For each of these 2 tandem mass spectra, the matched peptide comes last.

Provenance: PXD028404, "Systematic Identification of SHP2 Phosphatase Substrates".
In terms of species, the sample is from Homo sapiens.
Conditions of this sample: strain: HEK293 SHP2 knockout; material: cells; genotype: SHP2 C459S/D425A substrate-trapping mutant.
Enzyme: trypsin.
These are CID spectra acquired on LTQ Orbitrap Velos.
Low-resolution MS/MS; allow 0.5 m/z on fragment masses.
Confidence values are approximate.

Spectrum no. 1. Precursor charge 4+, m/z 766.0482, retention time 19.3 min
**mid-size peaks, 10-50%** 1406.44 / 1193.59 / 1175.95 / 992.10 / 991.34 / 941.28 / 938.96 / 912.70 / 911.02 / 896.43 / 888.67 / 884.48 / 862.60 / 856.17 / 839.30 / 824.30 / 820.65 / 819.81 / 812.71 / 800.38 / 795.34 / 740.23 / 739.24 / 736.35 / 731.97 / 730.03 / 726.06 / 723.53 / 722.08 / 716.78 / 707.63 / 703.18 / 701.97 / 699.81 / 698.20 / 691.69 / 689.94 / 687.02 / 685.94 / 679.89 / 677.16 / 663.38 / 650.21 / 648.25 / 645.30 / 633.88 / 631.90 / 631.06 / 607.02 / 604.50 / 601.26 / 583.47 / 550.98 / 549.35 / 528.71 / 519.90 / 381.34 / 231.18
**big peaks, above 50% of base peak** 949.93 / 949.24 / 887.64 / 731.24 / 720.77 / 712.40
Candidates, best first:
1. TDNAGDQHGGGGGGGGGAGAAGGGGGGENY[Phospho]DDPHK [90%]
Modified residues: phosphorylation on Y30
Elemental formula: C116H170N43O54P
Precursor mass error: +0.7 ppm
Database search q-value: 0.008
Residues whose order the peaks leave open: T1-D2, N3-A4, G5-H8, G19-G23, E28-D32, P33-K35
Fragment ions: y(3) 381.34 | y(8)++ 549.35 | b(16)++ 648.25 | y(12)++ 663.38 | b(17)++ 677.16 | b(18)-H2O++ 703.18 | b(18)++ 712.40 | b(19)-H2O++ 731.97 | y(17)++ 819.81 | b(8) 839.30 | y(31)+++ 887.64 | b(9) 896.43 | y(20)++ 912.70 | y(21)++ 941.28 | y(33)+++ 949.24

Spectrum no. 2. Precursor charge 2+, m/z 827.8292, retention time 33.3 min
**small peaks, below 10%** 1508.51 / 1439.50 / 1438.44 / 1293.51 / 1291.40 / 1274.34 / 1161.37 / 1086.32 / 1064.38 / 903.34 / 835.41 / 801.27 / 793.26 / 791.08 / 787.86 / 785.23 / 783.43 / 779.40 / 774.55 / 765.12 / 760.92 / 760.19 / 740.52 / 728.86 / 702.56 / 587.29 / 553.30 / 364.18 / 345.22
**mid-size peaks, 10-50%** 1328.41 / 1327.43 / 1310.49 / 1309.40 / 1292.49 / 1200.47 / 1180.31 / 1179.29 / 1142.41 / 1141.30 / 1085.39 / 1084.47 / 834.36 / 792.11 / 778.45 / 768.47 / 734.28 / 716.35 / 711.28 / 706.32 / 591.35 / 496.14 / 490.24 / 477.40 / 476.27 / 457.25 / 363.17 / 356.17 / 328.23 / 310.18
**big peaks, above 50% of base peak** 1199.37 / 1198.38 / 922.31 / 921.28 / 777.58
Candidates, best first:
1. TPEEGGYSY[Phospho]DISEK [99%]
Modified residues: phosphorylation on Y9
Elemental formula: C68H100N15O31P
Precursor mass error: -0.5 ppm
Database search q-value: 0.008
Residues whose order the peaks leave open: S12-E13
Fragment ions: b(3)-H2O 310.18 | b(3) 328.23 | y(3)-H2O 345.22 | y(3) 363.17 | y(3) 13C 364.18 | b(4) 457.25 | y(4) 476.27 | y(4) 13C 477.40 | b(5)-H2O 496.14 | b(6)-H2O 553.30 | y(5) 591.35 | a(7) 706.32 | b(7)-H2O 716.35 | y(12)++ 728.86 | b(7) 734.28 | y(13)-H2O++ 768.47 | y(13)++ 777.58 | y(6) 834.36 | y(6) 13C 835.41 | y(7)-H2O 903.34 | y(7) 921.28 | y(7) 13C 922.31 | b(9) 1064.38 | y(8) 1084.47 | y(8) 13C 1085.39 | y(9) 1141.30 | y(9) 13C 1142.41 | b(10)-H2O 1161.37 | b(10) 1179.29 | y(10) 1198.38 | y(10) 13C 1199.37 | b(11)-H2O 1274.34 | b(11) 1292.49 | b(11) 13C 1293.51 | y(11) 1327.43 | y(11) 13C 1328.41 | y(12)-H2O 1438.44 | b(13) 1508.51